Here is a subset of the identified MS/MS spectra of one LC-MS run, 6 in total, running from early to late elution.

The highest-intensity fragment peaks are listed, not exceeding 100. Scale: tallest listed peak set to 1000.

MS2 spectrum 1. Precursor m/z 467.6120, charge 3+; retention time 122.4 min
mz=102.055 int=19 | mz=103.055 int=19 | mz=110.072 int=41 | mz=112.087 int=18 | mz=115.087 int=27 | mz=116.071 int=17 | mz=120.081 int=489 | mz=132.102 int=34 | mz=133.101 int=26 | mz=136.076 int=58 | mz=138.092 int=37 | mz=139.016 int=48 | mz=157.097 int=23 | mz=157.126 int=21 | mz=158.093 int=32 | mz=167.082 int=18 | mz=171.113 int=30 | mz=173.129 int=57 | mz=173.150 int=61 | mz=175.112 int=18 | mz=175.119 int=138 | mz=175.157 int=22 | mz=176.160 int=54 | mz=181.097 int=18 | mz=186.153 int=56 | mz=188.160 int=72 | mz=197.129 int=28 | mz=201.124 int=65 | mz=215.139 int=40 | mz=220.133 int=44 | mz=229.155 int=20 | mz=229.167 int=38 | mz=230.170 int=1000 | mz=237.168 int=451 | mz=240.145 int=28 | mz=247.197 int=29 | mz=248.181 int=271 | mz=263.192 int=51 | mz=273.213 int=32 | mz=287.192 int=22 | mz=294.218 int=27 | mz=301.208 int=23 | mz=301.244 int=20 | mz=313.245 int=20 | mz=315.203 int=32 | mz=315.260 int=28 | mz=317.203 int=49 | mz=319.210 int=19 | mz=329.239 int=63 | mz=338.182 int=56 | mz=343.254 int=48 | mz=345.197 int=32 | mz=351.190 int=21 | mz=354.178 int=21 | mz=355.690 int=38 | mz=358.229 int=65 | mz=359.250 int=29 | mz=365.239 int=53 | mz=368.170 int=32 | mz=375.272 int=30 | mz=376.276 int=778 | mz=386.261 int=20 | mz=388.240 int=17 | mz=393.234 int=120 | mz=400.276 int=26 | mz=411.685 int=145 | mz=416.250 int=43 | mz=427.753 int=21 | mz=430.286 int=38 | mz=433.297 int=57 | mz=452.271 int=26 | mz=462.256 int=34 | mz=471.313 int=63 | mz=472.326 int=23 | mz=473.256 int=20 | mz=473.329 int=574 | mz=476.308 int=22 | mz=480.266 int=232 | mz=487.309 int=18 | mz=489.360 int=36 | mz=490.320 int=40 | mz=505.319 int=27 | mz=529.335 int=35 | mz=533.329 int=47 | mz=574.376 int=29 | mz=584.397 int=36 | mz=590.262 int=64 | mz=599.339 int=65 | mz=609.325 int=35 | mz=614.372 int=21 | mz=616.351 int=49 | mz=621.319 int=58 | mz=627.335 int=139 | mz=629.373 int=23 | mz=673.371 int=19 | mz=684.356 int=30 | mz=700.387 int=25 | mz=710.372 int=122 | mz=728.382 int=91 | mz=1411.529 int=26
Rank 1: [TMT6plex]-YSFTVTPK[TMT6plex], probability 0.99
Share of listed intensity explained: 59%; Stretches of unproven order: none
Matched peaks: 120.081 imm. F, 136.076 imm. Y, 173.129 int(TV-CO), 201.124 int(TV), 230.170 whole tag, 237.168 y2^2, 359.250 y1-NH3, 365.239 a1, 376.276 y1, 393.234 b1, 452.271 a2, 462.256 b2-H2O, 473.329 y2, 480.266 b2, 574.376 y3, 599.339 a3, 609.325 b3-H2O, 627.335 b3, 700.387 a4, 710.372 b4-H2O, 728.382 b4

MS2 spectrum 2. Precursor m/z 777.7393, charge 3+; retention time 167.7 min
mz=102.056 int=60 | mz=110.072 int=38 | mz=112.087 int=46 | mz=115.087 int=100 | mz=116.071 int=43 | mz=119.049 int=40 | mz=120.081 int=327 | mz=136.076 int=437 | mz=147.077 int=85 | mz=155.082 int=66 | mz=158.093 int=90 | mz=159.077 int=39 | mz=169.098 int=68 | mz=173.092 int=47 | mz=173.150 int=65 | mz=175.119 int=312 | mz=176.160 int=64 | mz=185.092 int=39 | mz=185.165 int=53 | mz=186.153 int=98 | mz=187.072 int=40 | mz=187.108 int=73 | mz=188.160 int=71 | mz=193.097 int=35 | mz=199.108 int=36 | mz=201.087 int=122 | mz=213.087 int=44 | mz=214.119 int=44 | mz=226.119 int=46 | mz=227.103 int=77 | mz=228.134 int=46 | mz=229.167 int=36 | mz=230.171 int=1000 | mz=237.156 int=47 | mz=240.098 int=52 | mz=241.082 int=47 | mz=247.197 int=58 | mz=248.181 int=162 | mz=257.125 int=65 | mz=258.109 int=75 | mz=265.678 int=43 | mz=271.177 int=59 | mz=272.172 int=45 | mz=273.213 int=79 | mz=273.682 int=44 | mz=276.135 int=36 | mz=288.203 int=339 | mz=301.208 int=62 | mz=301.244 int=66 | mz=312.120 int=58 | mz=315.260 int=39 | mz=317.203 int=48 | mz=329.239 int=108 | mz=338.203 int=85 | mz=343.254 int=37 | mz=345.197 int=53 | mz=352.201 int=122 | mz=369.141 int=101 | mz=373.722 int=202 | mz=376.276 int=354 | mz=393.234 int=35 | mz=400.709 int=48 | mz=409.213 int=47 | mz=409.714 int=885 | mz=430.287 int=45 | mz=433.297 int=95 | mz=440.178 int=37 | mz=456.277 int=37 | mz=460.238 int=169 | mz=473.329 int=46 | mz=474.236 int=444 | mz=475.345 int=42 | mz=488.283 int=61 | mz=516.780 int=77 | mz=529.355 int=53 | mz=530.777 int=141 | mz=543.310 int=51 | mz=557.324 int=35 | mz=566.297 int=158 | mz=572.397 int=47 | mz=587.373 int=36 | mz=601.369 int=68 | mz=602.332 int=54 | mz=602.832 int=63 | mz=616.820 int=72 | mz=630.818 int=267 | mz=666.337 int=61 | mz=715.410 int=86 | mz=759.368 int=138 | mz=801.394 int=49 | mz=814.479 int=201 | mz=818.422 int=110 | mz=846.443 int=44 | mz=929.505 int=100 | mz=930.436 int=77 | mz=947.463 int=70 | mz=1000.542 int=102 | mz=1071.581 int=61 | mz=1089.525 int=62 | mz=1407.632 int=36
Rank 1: [TMT6plex]-SRTEDEIAEAADVNLAELR, probability 0.99
Share of listed intensity explained: 51%; Stretches of unproven order: T3-E4, A16-E17
Matched peaks: 102.056 imm. E, 112.087 imm. R-NH3, 158.093 y1-NH3, 175.119 y1, 230.171 whole tag, 237.156 b2^2, 258.109 int(AAD), 271.177 y2-NH3, 288.203 y2, 317.203 b1, 352.201 b4^2, 400.709 b5-H2O^2, 409.714 b5^2, 456.277 b2-NH3, 474.236 b6^2, 488.283 y4, 530.777 b7^2, 557.324 b3-NH3, 566.297 b8^2, 601.369 y5, 630.818 b9^2, 666.337 b10^2, 715.410 y6, 759.368 b12^2, 801.394 b5-NH3, 814.479 y7, 818.422 b5, 929.505 y8, 930.436 b6-NH3, 947.463 b6, 1000.542 y9, 1071.581 y10

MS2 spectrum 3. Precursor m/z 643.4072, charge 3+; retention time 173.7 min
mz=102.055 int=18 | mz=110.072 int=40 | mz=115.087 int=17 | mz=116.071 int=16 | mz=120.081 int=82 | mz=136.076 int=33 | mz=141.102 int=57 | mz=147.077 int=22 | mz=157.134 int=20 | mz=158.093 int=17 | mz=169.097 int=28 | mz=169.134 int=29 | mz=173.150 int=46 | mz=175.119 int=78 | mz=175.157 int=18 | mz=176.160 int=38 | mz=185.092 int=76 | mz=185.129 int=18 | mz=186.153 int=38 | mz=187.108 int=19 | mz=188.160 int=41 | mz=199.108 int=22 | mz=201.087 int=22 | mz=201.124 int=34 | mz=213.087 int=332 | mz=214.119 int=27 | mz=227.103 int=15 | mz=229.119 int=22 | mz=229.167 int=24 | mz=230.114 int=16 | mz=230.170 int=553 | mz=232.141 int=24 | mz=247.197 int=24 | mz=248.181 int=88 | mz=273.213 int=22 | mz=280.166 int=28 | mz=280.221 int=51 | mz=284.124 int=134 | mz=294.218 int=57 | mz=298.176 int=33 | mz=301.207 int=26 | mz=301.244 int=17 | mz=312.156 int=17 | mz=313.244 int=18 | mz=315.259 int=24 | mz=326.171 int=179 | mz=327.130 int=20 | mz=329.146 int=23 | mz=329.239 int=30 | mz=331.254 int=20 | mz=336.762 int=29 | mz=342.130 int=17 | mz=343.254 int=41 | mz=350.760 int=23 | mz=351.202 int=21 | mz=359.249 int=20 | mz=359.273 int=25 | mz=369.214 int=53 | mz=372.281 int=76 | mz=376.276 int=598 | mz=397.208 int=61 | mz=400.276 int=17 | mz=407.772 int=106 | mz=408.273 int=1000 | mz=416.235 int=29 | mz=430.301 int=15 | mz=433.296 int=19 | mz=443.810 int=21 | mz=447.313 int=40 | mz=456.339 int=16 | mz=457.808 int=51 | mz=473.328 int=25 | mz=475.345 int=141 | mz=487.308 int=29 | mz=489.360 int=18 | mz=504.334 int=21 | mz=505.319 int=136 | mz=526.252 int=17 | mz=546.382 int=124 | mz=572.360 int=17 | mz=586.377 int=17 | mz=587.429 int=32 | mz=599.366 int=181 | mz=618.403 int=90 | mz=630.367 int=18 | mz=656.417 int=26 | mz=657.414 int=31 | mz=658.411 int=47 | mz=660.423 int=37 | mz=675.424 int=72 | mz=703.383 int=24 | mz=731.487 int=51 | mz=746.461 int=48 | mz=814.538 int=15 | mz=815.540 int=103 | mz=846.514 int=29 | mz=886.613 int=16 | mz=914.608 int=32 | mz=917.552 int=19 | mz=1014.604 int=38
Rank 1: [TMT6plex]-K[TMT6plex]LDVPADLLEK[TMT6plex], probability 0.99
Share of listed intensity explained: 51%; Stretches of unproven order: none
Matched peaks: 102.055 imm. E, 230.170 whole tag, 284.124 int(PAD), 294.218 b1^2, 312.156 int(DVP), 350.760 b2^2, 359.249 y1-NH3, 376.276 y1, 397.208 int(PADL), 408.273 b3^2, 457.808 b4^2, 487.308 y2-H2O, 505.319 y2, 587.429 b1, 599.366 b7^2, 618.403 y3, 731.487 y4, 815.540 b3, 846.514 y5, 886.613 a4, 914.608 b4, 917.552 y6, 1014.604 y7

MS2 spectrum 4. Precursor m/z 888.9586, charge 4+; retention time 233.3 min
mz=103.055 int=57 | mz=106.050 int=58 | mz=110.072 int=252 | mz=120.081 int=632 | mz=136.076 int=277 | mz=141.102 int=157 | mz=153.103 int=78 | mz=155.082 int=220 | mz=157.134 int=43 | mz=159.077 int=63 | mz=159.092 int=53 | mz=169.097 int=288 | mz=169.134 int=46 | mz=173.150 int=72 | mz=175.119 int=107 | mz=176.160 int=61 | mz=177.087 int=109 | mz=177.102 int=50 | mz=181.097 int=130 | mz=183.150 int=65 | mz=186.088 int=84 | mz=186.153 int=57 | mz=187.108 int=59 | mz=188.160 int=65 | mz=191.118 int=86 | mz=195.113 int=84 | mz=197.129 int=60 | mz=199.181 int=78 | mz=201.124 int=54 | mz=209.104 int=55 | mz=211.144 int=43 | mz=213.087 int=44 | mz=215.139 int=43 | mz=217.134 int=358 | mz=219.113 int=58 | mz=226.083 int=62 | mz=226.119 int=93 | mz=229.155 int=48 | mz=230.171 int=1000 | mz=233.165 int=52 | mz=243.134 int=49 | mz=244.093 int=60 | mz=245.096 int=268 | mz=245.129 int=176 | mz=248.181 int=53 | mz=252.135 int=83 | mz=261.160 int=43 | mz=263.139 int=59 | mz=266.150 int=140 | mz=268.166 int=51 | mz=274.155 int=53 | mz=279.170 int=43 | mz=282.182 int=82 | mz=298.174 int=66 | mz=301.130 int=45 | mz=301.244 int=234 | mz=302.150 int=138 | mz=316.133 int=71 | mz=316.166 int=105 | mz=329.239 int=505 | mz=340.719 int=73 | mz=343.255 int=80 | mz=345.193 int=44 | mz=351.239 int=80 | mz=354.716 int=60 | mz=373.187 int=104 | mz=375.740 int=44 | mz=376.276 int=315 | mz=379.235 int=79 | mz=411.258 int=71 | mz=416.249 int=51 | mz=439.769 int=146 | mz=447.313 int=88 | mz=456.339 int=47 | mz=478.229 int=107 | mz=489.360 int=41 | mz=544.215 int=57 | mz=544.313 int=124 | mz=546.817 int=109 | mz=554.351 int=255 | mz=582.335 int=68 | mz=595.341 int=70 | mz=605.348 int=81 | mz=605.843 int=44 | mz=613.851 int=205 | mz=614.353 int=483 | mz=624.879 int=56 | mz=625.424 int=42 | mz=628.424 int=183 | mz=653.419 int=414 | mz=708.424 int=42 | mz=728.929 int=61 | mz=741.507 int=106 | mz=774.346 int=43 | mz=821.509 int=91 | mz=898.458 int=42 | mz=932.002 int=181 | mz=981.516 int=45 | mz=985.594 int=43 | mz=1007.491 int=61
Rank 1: [TMT6plex]-VPGAVPALSNIAHYAGDPM[Oxidation]APFAANFHLPGFAS, probability 0.90
Share of listed intensity explained: 42%; Stretches of unproven order: P2-A4, P6-A7, L8-H13, Y14-D17, P18-L28, P29-F31
Matched peaks: 106.050 y1, 110.072 imm. H, 120.081 imm. F, 136.076 imm. Y, 159.077 y2-H2O, 177.087 y2, 226.119 int(PGA), 230.171 whole tag, 244.093 int(AGD), 268.166 int(AVP), 282.182 int(PAL), 301.244 a1, 302.150 int(PGF), 316.133 int(PM[Oxidation]A), 316.166 int(APF), 329.239 b1, 373.187 int(PGFA), 478.229 y5, 554.351 b4, 625.424 a5, 653.419 b5, 728.929 b13^2, 821.509 b7, 932.002 b17^2

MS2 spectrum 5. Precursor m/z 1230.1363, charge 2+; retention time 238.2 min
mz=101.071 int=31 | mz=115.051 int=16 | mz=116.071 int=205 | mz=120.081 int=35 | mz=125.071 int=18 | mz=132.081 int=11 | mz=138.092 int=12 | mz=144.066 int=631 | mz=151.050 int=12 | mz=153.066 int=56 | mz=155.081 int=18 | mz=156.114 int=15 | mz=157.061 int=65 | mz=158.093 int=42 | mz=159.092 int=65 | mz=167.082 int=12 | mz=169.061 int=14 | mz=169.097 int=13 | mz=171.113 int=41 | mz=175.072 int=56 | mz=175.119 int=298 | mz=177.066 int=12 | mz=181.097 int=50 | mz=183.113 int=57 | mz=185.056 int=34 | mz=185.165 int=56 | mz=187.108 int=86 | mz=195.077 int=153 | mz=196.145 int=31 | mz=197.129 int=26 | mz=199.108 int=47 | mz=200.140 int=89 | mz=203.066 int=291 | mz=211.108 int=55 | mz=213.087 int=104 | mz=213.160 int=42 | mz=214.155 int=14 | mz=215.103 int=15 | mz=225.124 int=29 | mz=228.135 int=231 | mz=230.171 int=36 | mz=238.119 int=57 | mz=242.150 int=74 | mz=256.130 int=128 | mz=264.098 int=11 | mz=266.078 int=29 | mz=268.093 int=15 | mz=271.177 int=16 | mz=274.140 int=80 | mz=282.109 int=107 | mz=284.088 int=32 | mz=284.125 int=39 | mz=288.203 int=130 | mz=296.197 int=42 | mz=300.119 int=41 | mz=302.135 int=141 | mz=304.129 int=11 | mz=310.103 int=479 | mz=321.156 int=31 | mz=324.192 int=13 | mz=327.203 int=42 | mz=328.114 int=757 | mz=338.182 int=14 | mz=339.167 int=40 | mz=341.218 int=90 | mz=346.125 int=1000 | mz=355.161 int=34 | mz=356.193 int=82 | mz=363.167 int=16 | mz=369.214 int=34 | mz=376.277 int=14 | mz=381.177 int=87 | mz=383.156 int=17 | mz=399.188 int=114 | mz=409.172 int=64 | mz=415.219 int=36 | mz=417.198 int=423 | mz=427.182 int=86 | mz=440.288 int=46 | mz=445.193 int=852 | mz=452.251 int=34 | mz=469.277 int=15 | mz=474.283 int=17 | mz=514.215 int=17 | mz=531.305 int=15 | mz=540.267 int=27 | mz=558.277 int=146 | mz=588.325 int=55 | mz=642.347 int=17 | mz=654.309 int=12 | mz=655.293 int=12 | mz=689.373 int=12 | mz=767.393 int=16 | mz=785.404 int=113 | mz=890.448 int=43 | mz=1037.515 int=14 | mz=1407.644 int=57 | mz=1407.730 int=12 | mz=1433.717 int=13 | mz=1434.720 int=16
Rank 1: [Acetyl]-TSDVLNLQIPTPTFGGSTGGWLR, probability 0.99
Share of listed intensity explained: 75%; Stretches of unproven order: S2-D3, N6-L7, Q8-I9, P10-T13, G15-S17
Matched peaks: 101.071 imm. Q, 115.051 int(GG), 116.071 a1, 120.081 imm. F, 144.066 b1, 158.093 y1-NH3, 159.092 imm. W, 171.113 int(PT-CO), 175.072 int(SD-CO), 175.119 y1, 181.097 int(PT-H2O), 185.056 int(SD-H2O), 185.165 int(VL-CO), 187.108 int(DV-CO), 199.108 int(PT), 200.140 int(LN-CO), 203.066 int(SD), 213.087 b2-H2O, 213.160 int(VL), 214.155 int(LQ-CO), 215.103 int(DV), 228.135 int(LN), 242.150 int(LQ), 271.177 y2-NH3, 284.125 int(SDV-H2O), 288.203 y2, 302.135 int(SDV), 327.203 int(VLN), 328.114 b3-H2O, 341.218 int(LNL), 346.125 b3, 356.193 int(NLQ), 363.167 int(TFGG), 415.219 int(SDVL), 417.198 a4, 427.182 b4-H2O, 440.288 int(VLNL), 445.193 b4, 469.277 int(LNLQ), 474.283 y3, 531.305 y4, 540.267 b5-H2O, 558.277 b5, 588.325 y5, 654.309 b6-H2O, 655.293 b6-NH3, 689.373 y6, 767.393 b7-H2O, 785.404 b7, 890.448 y9, 1037.515 y10, 1433.717 y14, 1434.720 y14 13C

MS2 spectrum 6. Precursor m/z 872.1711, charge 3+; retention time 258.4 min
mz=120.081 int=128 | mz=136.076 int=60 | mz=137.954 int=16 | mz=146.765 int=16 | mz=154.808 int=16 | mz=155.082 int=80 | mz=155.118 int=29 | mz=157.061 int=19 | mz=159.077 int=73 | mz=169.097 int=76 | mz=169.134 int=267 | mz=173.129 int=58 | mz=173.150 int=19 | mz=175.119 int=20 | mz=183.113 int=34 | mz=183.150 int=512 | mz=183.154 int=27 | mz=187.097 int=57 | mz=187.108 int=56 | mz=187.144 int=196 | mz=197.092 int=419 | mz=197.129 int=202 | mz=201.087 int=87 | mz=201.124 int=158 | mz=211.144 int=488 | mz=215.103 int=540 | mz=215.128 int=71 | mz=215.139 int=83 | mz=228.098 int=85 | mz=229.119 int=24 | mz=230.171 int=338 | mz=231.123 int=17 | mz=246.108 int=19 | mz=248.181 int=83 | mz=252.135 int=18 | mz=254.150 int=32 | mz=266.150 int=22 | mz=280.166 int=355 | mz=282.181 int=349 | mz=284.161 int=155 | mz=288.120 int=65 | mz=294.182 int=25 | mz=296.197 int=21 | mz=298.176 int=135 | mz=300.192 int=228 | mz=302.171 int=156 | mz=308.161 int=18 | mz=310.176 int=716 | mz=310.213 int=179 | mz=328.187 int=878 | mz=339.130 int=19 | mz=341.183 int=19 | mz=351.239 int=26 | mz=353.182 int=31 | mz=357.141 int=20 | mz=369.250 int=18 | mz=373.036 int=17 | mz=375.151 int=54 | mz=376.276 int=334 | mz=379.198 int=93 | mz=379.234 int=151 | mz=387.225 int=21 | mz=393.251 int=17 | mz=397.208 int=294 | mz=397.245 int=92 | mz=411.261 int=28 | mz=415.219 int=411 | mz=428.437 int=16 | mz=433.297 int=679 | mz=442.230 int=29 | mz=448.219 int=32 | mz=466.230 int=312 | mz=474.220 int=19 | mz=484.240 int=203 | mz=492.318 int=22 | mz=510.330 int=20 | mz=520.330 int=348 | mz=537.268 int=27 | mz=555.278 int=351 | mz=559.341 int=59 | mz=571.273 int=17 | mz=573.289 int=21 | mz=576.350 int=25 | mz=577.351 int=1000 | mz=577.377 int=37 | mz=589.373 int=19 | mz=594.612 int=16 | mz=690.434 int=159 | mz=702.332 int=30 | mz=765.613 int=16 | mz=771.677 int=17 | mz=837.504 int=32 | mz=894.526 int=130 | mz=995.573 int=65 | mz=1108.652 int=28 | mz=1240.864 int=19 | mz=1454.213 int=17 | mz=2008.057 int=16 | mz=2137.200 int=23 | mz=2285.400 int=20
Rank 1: [Acetyl]-ATLSSAEVPLVPVTVLTGFLGSGK[TMT6plex], probability 0.99
Share of listed intensity explained: 83%; Stretches of unproven order: A1-T2, S5-A6, V8-V15
Matched peaks: 120.081 imm. F, 159.077 int(SA), 169.134 int(VP-CO), 173.129 int(LS-CO), 183.113 int(LS-H2O), 183.150 int(PL-CO), 187.108 a2, 187.144 int(TL-CO), 197.092 b2-H2O, 197.129 int(VP), 201.087 int(AE), 201.124 int(LS), 211.144 int(PL), 215.103 b2, 215.139 int(TL), 228.098 int(SSA-H2O), 229.119 int(EV), 230.171 whole tag, 246.108 int(SSA), 280.166 int(PVT-H2O), 284.161 int(TLS-H2O), 288.120 int(SAE), 296.197 int(VPV), 298.176 int(PVT), 300.192 a3, 302.171 int(TLS), 310.176 b3-H2O, 310.213 int(VPL), 328.187 b3, 375.151 int(SSAE), 376.276 y1, 387.225 a4, 397.208 b4-H2O, 397.245 int(VPVT), 415.219 b4, 433.297 y2, 484.240 b5-H2O, 510.330 int(PVTVL), 520.330 y3, 555.278 b6-H2O, 559.341 y4-H2O, 573.289 b6, 577.351 y4, 690.434 y5, 702.332 b7, 837.504 y6, 894.526 y7, 995.573 y8, 1108.652 y9

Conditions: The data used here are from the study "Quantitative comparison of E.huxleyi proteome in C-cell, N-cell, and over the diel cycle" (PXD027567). Sample organism: Emiliania huxleyi. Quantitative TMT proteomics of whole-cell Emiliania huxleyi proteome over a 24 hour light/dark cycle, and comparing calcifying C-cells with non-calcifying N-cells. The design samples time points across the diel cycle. Cells sonicated in SDS buffer, FASP/on-filter tryptic digest, TMT labelling, C18 desalting; nanoLC (EASY-nLC 1000, C18, 4 h gradient) on Q Exactive HF. Proteins were digested with trypsin. The instrument was Q Exactive HF, and the fragmentation method was HCD.